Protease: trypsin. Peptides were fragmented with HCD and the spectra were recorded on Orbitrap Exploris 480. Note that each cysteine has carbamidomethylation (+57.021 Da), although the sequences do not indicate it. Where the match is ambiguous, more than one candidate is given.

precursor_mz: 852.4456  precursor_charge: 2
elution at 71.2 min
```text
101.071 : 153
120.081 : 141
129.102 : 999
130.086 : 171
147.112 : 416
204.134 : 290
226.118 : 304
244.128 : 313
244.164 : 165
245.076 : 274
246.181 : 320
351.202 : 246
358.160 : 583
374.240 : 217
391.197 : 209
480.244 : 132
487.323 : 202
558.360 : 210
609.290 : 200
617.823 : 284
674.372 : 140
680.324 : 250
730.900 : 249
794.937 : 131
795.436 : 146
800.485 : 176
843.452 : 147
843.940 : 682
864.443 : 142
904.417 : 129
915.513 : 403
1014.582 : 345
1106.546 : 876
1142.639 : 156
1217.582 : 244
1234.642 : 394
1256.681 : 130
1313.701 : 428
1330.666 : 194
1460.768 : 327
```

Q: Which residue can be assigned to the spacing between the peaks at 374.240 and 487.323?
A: Gap 113.083: leucine or isoleucine (L/I), residue mass 113.084.

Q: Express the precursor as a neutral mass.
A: Subtract 1.00728 from the m/z and multiply the result by 2: 1702.877 Da.

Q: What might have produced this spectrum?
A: DKFGNQVDELALQVK, high, 90%

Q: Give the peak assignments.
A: 101.071 (immonium Q), 120.081 (immonium F), 129.102 (y1-H2O), 130.086 (y1-NH3), 147.112 (y1), 226.118 (b2-H2O), 244.128 (b2), 246.181 (y2), 374.240 (y3), 391.197 (b3), 487.323 (y4), 558.360 (y5), 609.290 (b11²⁺), 794.937 (y14²⁺), 795.436 (y14²⁺+i), 800.485 (y7), 843.452 (parent-H2O²⁺), 843.940 (parent-NH3²⁺), 904.417 (b8), 915.513 (y8), 1014.582 (y9), 1142.639 (y10), 1217.582 (b11), 1256.681 (y11), 1313.701 (y12), 1330.666 (b12), 1460.768 (y13)
Another precursor seems to contribute: EDLLKGNAAIAEEFGK [z=2] - 204.134 (y2), 245.076 (b2), 351.202 (y3), 358.160 (b3), 480.244 (y4), 680.324 (y6), 864.443 (y8), 1106.546 (y11), 1234.642 (y12)